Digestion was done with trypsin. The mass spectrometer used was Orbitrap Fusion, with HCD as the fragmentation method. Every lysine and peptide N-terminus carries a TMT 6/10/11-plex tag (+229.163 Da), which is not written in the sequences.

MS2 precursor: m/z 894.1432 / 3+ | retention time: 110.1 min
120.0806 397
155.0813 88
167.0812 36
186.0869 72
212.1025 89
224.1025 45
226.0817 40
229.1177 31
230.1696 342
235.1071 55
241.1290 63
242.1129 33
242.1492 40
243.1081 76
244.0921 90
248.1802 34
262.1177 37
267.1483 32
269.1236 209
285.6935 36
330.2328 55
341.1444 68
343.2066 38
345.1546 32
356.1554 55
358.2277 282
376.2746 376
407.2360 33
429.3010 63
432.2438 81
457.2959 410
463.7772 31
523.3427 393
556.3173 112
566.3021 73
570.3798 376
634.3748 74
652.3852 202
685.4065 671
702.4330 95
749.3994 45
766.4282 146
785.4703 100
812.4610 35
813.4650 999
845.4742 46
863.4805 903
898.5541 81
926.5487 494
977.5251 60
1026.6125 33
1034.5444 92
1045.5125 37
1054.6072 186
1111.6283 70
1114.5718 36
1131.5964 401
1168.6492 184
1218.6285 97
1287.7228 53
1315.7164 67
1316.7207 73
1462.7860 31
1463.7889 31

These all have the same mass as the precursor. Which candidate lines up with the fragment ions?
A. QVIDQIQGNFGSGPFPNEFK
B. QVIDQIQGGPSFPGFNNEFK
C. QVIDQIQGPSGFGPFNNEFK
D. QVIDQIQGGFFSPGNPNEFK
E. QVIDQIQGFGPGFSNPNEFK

Final answer: D, QVIDQIQGGFFSPGNPNEFK.

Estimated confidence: 99%
Annotation: 376.27 = y1; 523.34 = y2; 652.39 = y3; 766.43 = y4; 863.48 = y5; 432.24 = y5^2; 977.53 = y6; 1034.54 = y7; 1131.60 = y8; 566.30 = y8^2; 1218.63 = y9; 358.23 = b1; 457.30 = b2; 570.38 = b3; 685.41 = b4; 813.47 = b5; 926.55 = b6; 1054.61 = b7; 1111.63 = b8; 1168.65 = b9; 1315.72 = b10; 1462.79 = b11; 634.37 = y3-H2O; 749.40 = y4-NH3; 845.47 = y5-H2O; 1114.57 = y8-NH3; 330.23 = a1; 429.30 = a2; 785.47 = a5; 898.55 = a6; 1026.61 = a7; 1287.72 = a10; 155.08 = internal-PG; 186.09 = internal-QG; 212.10 = internal-NP; 224.10 = internal-SPG-H2O; 229.12 = internal-ID; 235.11 = internal-FS; 242.11 = internal-SPG; 242.15 = internal-QI; 243.11 = internal-QGG; 244.09 = internal-DQ; 262.12 = internal-GGF; 269.12 = internal-PGN; 341.14 = internal-PNE; 356.16 = internal-SPGN; 120.08 = immonium F; 230.17 = cleaved tag; 1316.72 = b10 isotope; 1463.79 = b11 isotope